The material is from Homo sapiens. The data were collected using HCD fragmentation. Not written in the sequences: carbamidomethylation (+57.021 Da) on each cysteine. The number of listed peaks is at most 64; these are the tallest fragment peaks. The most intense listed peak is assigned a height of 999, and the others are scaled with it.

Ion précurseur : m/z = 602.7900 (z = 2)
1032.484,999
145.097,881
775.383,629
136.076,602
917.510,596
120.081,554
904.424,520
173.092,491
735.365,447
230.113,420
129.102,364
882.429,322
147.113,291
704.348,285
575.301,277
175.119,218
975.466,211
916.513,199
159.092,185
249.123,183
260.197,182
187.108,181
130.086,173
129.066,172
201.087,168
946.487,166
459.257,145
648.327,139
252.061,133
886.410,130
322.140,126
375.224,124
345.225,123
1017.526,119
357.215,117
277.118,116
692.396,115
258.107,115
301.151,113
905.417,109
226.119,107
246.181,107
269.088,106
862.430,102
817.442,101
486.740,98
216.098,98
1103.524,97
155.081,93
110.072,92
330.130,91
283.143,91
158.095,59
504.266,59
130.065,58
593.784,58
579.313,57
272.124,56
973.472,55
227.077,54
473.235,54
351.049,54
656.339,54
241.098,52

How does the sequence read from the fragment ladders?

Precursor at m/z 602.7900 and 2+, hence neutral mass 1203.565 Da.

The y ions, taken from the C-terminus, build up from water plus a proton (19.018):
y1 147.113: +128.095 = K
y2 246.181: +99.068 = V
y3 375.224: +129.043 = E
y4 504.266: +129.042 = E
y5 575.301: +71.035 = A
y6 704.348: +129.047 = E
y7 775.383: +71.035 = A
y8 904.424: +129.041 = E
y9 975.466: +71.042 = A
y10 1032.484: +57.018 = G
y11 1103.524: +71.040 = A
Going from the last y ion to the whole peptide (MH+): 101.05 = T

The b ions, taken from the N-terminus, build up from a proton (1.007):
b2 173.092: +172.085 = possibly A + T
b3 230.113: +57.021 = G
b4 301.151: +71.038 = A

The peptide TAGAEAEAEEVK is the match, with a theoretical mass of 1203.562 Da.

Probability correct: 99%
Ions assigned: internal AG = 129.066 | y(1)-H2O = 129.102 | y(1)-NH3 = 130.086 | a(2) = 145.097 | y(1) = 147.113 | b(2)-H2O = 155.081 | b(2) = 173.092 | internal AE = 201.087 | b(3) = 230.113 | y(2) = 246.181 | internal GAE = 258.107 | internal AEA = 272.124 | b(4)-H2O = 283.143 | b(4) = 301.151 | internal EAE = 330.130 | y(3)-H2O = 357.215 | y(3) = 375.224 | y(4) = 504.266 | y(5) = 575.301 | prec-H2O++ = 593.784 | y(6) = 704.348 | y(7) = 775.383 | y(8)-H2O = 886.410 | y(8) = 904.424 | y(9) = 975.466 | y(10) = 1032.484 | y(11) = 1103.524